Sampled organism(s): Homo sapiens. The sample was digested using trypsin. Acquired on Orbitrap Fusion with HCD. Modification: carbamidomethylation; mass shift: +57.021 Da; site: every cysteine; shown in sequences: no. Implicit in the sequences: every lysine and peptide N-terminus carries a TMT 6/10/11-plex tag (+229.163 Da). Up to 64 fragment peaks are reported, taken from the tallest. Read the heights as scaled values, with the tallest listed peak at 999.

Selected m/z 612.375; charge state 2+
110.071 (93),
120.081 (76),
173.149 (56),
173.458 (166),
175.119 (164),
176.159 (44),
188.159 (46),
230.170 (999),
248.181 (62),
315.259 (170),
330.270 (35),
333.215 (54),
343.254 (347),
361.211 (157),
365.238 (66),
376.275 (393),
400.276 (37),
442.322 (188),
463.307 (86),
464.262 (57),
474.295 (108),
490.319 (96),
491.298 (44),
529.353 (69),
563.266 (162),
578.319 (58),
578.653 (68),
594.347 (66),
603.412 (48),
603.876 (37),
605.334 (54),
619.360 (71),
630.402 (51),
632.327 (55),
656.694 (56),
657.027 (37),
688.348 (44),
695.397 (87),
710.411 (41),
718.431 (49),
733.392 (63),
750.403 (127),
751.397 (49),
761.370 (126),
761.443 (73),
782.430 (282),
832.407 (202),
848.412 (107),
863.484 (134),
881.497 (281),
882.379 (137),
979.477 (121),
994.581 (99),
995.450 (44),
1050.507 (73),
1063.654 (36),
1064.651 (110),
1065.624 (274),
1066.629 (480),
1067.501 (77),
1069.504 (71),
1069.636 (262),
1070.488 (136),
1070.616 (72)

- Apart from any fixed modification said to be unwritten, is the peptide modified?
  No modification to report.

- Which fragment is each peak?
  376.275  y1 +K
463.307  y2 +S
594.347  y3 +M
695.397  y4 +T
782.430  y5 +S
881.497  y6 +V
343.254  b1 +L
442.322  b2 +V
529.353  b3 +S
630.402  b4 +T
761.443  b5 +M
863.484  y6-H2O
315.259  a1
230.170  intact tag

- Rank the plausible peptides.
  LVSTMSK
Chance of being right: 99%
Likely co-fragmented peptide: ICEEAFAR/2 at m/z 612.82, with y1 175.119, y4 464.262, b3 632.327, b4 761.370, b5 832.407, y7 882.379, b6 979.477, b7 1050.507